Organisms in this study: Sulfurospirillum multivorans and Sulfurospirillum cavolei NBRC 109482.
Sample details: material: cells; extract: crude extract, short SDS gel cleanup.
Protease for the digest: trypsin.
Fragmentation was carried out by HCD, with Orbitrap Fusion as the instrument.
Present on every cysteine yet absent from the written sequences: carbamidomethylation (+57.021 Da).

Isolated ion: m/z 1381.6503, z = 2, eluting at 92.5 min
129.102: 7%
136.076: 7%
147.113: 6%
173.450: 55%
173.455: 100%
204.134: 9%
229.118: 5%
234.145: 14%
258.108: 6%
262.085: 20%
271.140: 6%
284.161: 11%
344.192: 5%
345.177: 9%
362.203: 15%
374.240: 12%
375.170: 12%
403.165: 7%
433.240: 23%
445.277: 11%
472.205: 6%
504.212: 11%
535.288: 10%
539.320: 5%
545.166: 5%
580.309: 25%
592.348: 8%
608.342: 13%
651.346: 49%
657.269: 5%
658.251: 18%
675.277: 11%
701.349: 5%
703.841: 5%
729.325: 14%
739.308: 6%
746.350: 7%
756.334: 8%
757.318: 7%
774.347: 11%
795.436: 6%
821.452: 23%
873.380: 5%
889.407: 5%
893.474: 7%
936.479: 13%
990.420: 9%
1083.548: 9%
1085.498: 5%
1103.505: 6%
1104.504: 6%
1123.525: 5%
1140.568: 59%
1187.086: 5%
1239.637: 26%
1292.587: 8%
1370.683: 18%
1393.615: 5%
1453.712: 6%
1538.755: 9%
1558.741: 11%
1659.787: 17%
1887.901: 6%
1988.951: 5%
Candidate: TCLENGVTDITGMMVGFDGIAFAQSK 0.99
Mods: only the fixed ones | Elemental formula: C118H188N30O40S3 | Monoisotopic mass: 2761.2761 Da | Mass error: +3.6 ppm | Share of listed intensity explained: 59% | Cleavages seen: 21 of 25 | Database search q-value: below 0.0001 | Protein's organism: Sulfurospirillum multivorans | Observed mass: 2761.286 Da
Matched peaks: 129.102 (y1-H2O), 147.113 (y1), 229.118 (DI internal), 234.145 (y2), 262.085 (b2), 271.140 (NGV internal), 344.192 (y3-H2O), 345.177 (y3-NH3), 362.203 (y3), 375.170 (b3), 403.165 (CLE internal), 433.240 (y4), 504.212 (b4), 580.309 (y5), 651.346 (y6), 657.269 (b6-H2O), 658.251 (b6-NH3), 675.277 (b6), 746.350 (a7), 756.334 (b7-H2O), 757.318 (b7-NH3), 774.347 (b7), 821.452 (y8), 936.479 (y9), 990.420 (b9), 1083.548 (y10), 1085.498 (b10-H2O), 1103.505 (b10), 1104.504 (b10 isotope), 1140.568 (y11), 1239.637 (y12), 1370.683 (y13), 1558.741 (y15), 1659.787 (y16), 1887.901 (y18), 1988.951 (y19)